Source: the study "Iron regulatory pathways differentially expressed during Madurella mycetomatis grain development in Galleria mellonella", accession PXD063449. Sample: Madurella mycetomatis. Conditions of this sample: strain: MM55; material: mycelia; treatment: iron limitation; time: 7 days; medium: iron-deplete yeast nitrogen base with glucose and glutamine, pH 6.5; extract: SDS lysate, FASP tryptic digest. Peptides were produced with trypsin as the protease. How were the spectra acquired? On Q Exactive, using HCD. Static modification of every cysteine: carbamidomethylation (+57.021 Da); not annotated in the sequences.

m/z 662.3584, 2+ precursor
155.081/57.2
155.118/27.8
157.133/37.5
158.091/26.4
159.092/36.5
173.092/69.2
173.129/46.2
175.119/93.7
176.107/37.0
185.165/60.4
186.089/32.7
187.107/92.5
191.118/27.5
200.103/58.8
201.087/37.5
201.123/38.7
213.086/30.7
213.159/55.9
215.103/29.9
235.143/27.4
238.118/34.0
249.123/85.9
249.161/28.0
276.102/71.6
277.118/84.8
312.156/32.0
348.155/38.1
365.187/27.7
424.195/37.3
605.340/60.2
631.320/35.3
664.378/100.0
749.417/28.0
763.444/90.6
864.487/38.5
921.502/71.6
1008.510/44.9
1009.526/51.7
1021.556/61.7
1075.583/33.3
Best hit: FTGPGTVFIQTR
Chance of being right: 99%
Elemental formula: C61H94N16O17 | Calculated mass: 1322.6983 Da | Explained intensity: 27% | Cleavages seen: 6 of 11 | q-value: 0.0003 | Source protein: Altered inheritance of mitochondria protein 24, mitochondrial (MMYC01_210362, A0A175VNR3) | Residues: 384-395 | Protein's organism: Madurella mycetomatis
Peak labels:
155.081/57.2 [?]
155.118/27.8 [?]
157.133/37.5 [?]
158.091/26.4 [y1-NH3]
159.092/36.5 [?]
173.092/69.2 [?]
173.129/46.2 [?]
175.119/93.7 [y1]
176.107/37.0 [?]
185.165/60.4 [?]
186.089/32.7 [?]
187.107/92.5 [?]
191.118/27.5 [?]
200.103/58.8 [?]
201.087/37.5 [?]
201.123/38.7 [?]
213.086/30.7 [?]
213.159/55.9 [?]
215.103/29.9 [?]
235.143/27.4 [?]
238.118/34.0 [?]
249.123/85.9 [b2]
249.161/28.0 [?]
276.102/71.6 [?]
277.118/84.8 [?]
312.156/32.0 [?]
348.155/38.1 [?]
365.187/27.7 [?]
424.195/37.3 [?]
605.340/60.2 [?]
631.320/35.3 [?]
664.378/100.0 [y5]
749.417/28.0 [?]
763.444/90.6 [y6]
864.487/38.5 [y7]
921.502/71.6 [y8]
1008.510/44.9 [?]
1009.526/51.7 [?]
1021.556/61.7 [?]
1075.583/33.3 [y10]